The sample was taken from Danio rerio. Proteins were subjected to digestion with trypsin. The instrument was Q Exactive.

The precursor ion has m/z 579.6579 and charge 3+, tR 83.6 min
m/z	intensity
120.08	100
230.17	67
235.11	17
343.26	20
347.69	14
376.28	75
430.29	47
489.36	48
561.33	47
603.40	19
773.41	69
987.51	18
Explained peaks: immonium F = 120.08; tag ion = 230.17; b1 = 343.26; y1 = 376.28; b2 = 430.29; y2 = 489.36; b3 = 561.33; y3 = 603.40; b5 = 773.41; b7 = 987.51
Ranking:
#1 (tmt)-ISMPDVDFNLK(tmt), tentative, 50%
#2 (tmt)-ISMPDVDFNIK(tmt), tentative, 50%